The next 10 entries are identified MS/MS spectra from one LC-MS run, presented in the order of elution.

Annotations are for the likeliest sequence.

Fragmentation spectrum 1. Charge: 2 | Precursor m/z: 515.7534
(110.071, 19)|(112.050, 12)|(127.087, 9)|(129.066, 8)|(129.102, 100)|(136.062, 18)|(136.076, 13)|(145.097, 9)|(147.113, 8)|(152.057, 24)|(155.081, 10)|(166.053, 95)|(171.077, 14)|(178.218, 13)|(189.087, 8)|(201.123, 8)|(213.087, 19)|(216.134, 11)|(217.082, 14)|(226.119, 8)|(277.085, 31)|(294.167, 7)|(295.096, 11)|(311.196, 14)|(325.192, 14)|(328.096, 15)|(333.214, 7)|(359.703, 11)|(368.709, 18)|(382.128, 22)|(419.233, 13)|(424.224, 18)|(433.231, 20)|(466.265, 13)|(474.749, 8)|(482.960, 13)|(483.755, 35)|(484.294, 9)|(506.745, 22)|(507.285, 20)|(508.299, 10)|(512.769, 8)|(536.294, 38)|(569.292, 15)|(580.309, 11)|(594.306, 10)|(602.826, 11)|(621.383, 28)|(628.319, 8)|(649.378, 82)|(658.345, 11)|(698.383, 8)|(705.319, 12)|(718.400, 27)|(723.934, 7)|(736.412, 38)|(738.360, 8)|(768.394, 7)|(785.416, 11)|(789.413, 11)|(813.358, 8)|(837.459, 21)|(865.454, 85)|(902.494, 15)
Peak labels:
imm(H): 110.071
y1+: 166.053
int. SE-CO: 189.087
int. IS: 201.123
int. SE: 217.082
y2-H2O+: 277.085
b2+: 294.167
y2+: 295.096
b5++: 325.192
b6-H2O++: 359.703
b6++: 368.709
y3+: 382.128
b7-H2O++: 424.224
b7++: 433.231
parent-CH4SO++: 483.755
parent-H2O++: 506.745
a4+: 508.299
b4+: 536.294
a5+: 621.383
b5+: 649.378
b6-H2O+: 718.400
b6+: 736.412
a7+: 837.459
b7+: 865.454
Proposed peptides:
1. HREIISEM[Oxidation] (near certain)
Molecular formula: C42H71N13O15S
Explained intensity: 55%
Bond coverage: 5 of 7
Observed mass: 1029.492 Da
Order not fixed by the main ion series: H1-R2, E3-I4
Probably mixed in: KLDNQVSKV, charge 2, m/z 515.80; its peaks: y3+ 333.214, b6+ 698.383, b7+ 785.416, y7+ 789.413, y8+ 902.494

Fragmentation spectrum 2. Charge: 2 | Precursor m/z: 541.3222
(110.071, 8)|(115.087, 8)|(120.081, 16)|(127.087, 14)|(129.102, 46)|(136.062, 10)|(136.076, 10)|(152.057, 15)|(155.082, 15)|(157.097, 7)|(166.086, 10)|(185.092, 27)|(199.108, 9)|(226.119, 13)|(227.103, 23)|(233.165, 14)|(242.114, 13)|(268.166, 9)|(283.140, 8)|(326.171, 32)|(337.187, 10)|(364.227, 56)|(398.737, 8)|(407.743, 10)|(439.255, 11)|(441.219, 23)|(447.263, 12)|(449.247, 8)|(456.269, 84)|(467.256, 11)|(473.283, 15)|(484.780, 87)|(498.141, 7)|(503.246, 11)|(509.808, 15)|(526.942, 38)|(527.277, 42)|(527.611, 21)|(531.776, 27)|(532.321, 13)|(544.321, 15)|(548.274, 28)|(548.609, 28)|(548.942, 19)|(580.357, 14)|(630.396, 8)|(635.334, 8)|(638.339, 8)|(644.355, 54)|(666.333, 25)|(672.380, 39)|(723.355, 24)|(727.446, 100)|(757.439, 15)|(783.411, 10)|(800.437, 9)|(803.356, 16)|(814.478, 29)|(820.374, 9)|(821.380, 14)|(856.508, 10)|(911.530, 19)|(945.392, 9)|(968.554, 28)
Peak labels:
y1-H2O+: 129.102
int. GPS: 242.114
b3+: 268.166
int. PEV: 326.171
b4-H2O+: 337.187
y6++: 364.227
y7-H2O++: 398.737
y7++: 407.743
y8-H2O++: 447.263
y8++: 456.269
y9++: 484.780
parent-H2O++: 532.321
y5+: 630.396
y6+: 727.446
y7+: 814.478
y8+: 911.530
y9+: 968.554
Proposed peptides:
1. IGPSPEVVRK (near certain)
Molecular formula: C48H84N14O14
Explained intensity: 42%
Bond coverage: 5 of 9
Observed mass: 1080.630 Da
Order not fixed by the main ion series: E6-K10

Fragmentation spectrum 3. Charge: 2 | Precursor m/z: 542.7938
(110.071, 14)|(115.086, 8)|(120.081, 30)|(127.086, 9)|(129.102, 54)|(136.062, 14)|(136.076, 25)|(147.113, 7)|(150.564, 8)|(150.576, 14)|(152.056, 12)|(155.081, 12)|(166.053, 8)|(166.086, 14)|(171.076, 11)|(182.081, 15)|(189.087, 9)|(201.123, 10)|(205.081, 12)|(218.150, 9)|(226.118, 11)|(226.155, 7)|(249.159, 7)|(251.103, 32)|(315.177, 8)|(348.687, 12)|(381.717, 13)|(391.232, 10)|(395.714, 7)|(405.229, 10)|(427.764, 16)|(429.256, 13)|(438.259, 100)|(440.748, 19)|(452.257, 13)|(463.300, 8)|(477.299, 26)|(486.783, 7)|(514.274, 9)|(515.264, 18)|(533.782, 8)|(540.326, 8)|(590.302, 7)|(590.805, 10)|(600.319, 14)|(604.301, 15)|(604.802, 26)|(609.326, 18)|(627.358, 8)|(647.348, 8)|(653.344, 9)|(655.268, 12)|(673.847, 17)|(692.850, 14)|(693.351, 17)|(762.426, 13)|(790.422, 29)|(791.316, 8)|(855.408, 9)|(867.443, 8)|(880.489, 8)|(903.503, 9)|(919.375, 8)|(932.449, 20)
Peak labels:
imm(Y): 136.076
y1+: 182.081
b3+: 315.177
b7++: 395.714
b8++: 452.257
b5+: 540.326
b6+: 627.358
a7+: 762.426
b7+: 790.422
b8+: 903.503
Proposed peptides:
1. ASRPKSYIY (very likely)
Molecular formula: C50H77N13O14
Explained intensity: 14%
Bond coverage: 5 of 8
Observed mass: 1083.573 Da
Order not fixed by the main ion series: A1-R3, P4-K5

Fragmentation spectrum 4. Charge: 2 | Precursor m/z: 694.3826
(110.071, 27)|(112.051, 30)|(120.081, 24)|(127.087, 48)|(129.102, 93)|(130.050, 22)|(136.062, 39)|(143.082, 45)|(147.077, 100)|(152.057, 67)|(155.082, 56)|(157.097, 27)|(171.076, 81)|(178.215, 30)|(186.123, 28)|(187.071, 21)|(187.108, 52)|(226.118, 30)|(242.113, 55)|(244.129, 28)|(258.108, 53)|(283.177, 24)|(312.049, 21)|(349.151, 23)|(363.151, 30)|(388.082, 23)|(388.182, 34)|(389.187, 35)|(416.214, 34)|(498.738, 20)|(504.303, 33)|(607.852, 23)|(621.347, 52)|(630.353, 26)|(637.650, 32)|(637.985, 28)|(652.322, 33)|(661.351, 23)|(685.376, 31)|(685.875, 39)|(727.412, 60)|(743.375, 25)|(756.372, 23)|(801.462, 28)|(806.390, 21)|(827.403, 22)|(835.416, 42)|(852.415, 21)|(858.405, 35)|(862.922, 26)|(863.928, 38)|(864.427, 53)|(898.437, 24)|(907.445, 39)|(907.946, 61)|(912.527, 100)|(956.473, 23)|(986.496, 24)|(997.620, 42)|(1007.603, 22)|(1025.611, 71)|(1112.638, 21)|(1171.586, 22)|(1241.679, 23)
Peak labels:
y1-NH3+: 130.050
y1+: 147.077
y2-H2O+: 258.108
y3+: 363.151
b10-H2O++: 504.303
b12++: 621.347
y6+: 661.351
parent-H2O++: 685.376
parent-NH3++: 685.875
b7+: 727.412
b9+: 912.527
y9-NH3+: 986.496
a10+: 997.620
b10-H2O+: 1007.603
b10+: 1025.611
b11+: 1112.638
b12+: 1241.679
Proposed peptides:
1. LGTIRADGKISEQ (very likely)
Molecular formula: C58H102N18O21
Explained intensity: 31%
Bond coverage: 5 of 12
Observed mass: 1386.751 Da
Order not fixed by the main ion series: L1-D7, G8-K9

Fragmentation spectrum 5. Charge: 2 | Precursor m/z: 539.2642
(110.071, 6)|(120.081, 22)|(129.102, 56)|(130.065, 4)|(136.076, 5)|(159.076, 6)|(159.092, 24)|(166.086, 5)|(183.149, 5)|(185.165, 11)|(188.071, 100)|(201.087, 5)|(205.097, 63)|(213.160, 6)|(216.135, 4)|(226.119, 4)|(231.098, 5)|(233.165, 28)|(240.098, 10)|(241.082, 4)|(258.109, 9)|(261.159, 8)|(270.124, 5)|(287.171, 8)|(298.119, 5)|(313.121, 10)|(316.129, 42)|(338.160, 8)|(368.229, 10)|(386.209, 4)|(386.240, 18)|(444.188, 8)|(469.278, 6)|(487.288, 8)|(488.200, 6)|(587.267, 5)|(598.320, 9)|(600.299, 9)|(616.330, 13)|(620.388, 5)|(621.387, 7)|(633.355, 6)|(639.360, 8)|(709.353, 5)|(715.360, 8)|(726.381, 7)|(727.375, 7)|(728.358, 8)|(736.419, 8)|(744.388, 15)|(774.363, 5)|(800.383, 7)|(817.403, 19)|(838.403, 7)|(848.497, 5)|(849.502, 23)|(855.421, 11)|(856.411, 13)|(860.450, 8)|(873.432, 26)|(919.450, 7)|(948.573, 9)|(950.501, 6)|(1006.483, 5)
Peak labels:
b2+: 159.076
imm(W): 159.092
y1+: 205.097
b3+: 287.171
y2-H2O+: 316.129
b4-H2O+: 368.229
b4+: 386.240
y3-H2O+: 444.188
b5-H2O+: 469.278
b5+: 487.288
int. TEQE: 488.200
b6-H2O+: 598.320
b6+: 616.330
b7-H2O+: 726.381
b7+: 744.388
b8-H2O+: 855.421
b8-NH3+: 856.411
b8+: 873.432
y7+: 919.450
y8+: 1006.483
Proposed peptides:
1. ASKVTEQEW (near certain)
Molecular formula: C47H72N12O17
Explained intensity: 38%
Bond coverage: 8 of 8
Observed mass: 1076.514 Da
Order not fixed by the main ion series: none

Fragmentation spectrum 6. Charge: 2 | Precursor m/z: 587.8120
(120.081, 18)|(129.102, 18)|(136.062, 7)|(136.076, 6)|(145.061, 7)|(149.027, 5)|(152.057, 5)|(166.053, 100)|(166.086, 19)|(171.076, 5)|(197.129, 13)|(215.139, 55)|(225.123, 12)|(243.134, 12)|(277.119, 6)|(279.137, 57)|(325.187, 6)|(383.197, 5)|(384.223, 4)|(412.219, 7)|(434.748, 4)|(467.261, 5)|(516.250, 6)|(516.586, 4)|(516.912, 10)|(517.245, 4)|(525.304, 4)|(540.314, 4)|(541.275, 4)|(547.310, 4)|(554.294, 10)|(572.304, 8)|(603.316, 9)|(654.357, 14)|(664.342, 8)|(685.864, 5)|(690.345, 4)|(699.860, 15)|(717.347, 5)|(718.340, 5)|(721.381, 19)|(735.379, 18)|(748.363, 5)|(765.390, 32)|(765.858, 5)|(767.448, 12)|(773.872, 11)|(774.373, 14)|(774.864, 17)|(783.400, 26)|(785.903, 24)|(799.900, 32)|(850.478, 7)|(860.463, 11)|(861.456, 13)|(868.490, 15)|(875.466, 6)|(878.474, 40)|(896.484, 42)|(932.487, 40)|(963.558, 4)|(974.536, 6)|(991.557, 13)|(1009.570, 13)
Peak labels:
y1+: 166.053
a2+: 215.139
b2-H2O+: 225.123
b2+: 243.134
y2+: 279.137
int. PNI: 325.187
b8-H2O++: 383.197
int. SPNI: 412.219
b5-H2O+: 467.261
b6-H2O+: 554.294
b6+: 572.304
y5+: 603.316
y6+: 690.345
b8-H2O+: 765.390
b8+: 783.400
a9+: 868.490
y8+: 875.466
b9-H2O+: 878.474
b9+: 896.484
y9+: 932.487
b10-H2O+: 991.557
b10+: 1009.570
Proposed peptides:
1. ELGGKSPNIIM[Oxidation] (near certain)
Molecular formula: C50H87N13O17S
Explained intensity: 56%
Bond coverage: 7 of 10
Observed mass: 1173.609 Da
Order not fixed by the main ion series: E1-L2, G4-K5, P7-N8

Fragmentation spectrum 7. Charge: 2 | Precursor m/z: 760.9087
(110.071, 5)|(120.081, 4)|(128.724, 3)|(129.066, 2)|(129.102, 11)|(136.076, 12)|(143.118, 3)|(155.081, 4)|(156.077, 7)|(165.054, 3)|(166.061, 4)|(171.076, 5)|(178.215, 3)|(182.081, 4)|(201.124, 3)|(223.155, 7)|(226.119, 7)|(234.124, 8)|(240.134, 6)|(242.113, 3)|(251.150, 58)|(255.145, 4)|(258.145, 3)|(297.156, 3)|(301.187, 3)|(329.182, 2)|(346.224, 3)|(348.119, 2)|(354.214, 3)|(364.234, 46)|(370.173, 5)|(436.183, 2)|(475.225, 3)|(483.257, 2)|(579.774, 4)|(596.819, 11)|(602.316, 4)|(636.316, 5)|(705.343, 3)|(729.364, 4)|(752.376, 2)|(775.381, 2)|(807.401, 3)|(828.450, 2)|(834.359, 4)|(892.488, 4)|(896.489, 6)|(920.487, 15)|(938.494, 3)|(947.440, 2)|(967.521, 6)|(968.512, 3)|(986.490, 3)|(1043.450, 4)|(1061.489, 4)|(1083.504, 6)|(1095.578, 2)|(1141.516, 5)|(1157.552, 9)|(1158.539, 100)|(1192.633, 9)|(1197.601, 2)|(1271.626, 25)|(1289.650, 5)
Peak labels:
imm(H): 110.071
y1+: 156.077
b2+: 201.124
b3-H2O+: 240.134
y2+: 255.145
b3+: 258.145
a4+: 301.187
b4+: 329.182
y3+: 354.214
y12++: 596.819
y9+: 896.489
y10+: 967.521
y11+: 1095.578
y12+: 1192.633
Proposed peptides:
1. LSGAPQASAADVVVVH (very likely)
Molecular formula: C66H109N19O22
Explained intensity: 14%
Bond coverage: 9 of 15
Observed mass: 1519.803 Da
Order not fixed by the main ion series: L1-S2, S8-V13

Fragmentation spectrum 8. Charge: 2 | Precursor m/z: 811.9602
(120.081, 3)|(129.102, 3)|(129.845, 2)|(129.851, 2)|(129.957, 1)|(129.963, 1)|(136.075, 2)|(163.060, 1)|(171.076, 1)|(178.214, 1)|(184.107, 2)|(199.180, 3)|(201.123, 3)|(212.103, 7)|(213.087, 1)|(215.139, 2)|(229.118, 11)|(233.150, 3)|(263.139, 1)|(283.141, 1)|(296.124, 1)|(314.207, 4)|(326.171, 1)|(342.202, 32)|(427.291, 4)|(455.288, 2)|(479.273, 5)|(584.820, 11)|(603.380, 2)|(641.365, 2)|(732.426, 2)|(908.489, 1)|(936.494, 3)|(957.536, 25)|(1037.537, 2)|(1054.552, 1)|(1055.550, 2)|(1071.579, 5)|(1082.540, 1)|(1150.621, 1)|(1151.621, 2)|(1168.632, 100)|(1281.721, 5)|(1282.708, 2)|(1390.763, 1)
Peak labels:
int. PN-CO: 184.107
a2+: 201.123
int. PN: 212.103
y2-H2O+: 215.139
b2+: 229.118
y2+: 233.150
a3+: 314.207
b3+: 342.202
a4+: 427.291
b4+: 455.288
y8++: 479.273
y10++: 584.820
y5+: 603.380
y11++: 641.365
y6+: 732.426
y8+: 957.536
y9-NH3+: 1054.552
y9+: 1071.579
y10-H2O+: 1150.621
y10-H2O+ iso1: 1151.621
y10+: 1168.632
y11+: 1281.721
b12+: 1390.763
Proposed peptides:
1. IDIIPNPQERTLTL (near certain)
Molecular formula: C72H123N19O23
Explained intensity: 87%
Bond coverage: 8 of 13
Observed mass: 1621.906 Da
Order not fixed by the main ion series: I1-D2, P7-Q8, R10-L12, T13-L14

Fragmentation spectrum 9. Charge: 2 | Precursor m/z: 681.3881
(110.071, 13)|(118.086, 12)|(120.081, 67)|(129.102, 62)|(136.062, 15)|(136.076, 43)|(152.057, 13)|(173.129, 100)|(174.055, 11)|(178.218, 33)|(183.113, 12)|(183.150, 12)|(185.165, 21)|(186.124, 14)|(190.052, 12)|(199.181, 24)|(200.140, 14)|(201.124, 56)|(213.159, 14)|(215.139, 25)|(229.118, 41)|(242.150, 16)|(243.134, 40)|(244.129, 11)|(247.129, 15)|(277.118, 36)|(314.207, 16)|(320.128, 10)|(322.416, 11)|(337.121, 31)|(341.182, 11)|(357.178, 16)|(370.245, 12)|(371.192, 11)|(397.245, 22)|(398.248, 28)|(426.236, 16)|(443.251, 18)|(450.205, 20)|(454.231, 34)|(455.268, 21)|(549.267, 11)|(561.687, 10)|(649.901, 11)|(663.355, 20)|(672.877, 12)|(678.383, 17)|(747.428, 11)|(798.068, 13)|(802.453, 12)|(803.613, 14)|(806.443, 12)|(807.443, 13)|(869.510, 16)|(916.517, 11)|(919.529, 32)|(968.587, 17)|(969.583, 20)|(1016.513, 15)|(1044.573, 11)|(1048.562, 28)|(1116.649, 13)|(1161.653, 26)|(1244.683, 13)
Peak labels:
y1+: 118.086
imm(F): 120.081
a2+: 173.129
b2-H2O+: 183.113
b2+: 201.124
y2-H2O+: 229.118
y2+: 247.129
b3+: 314.207
int. IQK: 370.245
int. EIQ: 371.192
b4+: 443.251
parent-NH3++: 672.877
y6+: 678.383
y7+: 806.443
b8+: 869.510
y8+: 919.529
b9+: 968.587
b9+ iso1: 969.583
y9+: 1048.562
y10+: 1161.653
b11+: 1244.683
Proposed peptides:
1. SILEIQKGVFEV (near certain)
Molecular formula: C63H104N14O19
Explained intensity: 40%
Bond coverage: 9 of 11
Observed mass: 1360.762 Da
Order not fixed by the main ion series: S1-I2, K7-G8

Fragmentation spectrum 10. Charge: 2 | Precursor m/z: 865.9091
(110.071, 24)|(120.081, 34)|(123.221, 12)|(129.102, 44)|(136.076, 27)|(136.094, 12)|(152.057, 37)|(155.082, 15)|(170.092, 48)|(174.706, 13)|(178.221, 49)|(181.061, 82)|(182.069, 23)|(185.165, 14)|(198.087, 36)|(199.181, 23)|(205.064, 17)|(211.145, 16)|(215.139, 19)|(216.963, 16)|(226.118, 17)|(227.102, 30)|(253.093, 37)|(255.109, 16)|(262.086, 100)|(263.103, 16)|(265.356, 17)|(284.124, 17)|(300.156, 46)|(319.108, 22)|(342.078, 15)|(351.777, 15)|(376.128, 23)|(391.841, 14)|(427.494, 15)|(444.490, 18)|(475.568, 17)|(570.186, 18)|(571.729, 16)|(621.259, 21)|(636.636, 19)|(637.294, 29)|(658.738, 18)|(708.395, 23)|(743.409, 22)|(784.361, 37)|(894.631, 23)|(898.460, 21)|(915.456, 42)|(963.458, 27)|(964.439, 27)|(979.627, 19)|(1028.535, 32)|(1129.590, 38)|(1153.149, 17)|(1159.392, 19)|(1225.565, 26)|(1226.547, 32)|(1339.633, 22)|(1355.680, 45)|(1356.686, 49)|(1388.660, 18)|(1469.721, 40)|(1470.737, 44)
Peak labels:
imm(H): 110.071
imm(F): 120.081
b2-CH4SO+: 198.087
b3-CH4SO+: 255.109
b2+: 262.086
int. GPE: 284.124
b3+: 319.108
b4+: 376.128
y6+: 743.409
y8+: 915.456
y9+: 1028.535
y10+: 1129.590
y12+: 1355.680
y12+ iso1: 1356.686
y14+: 1469.721
Proposed peptides:
1. NM[Oxidation]GGPETLGDVHDFLL (very likely)
Molecular formula: C75H115N19O26S
Explained intensity: 31%
Bond coverage: 7 of 15
Observed mass: 1729.804 Da
Order not fixed by the main ion series: N1-M2, P5-E6, G9-D10, V11-L16

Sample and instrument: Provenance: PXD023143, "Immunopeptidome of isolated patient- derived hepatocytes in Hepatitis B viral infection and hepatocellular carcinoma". This one is from Homo sapiens. Recorded for this sample: extract: HLA-I bound peptides (immunoprecipitation). The samples were not digested with a protease. Spectra were acquired by HCD fragmentation; the instrument was Orbitrap Fusion Lumos.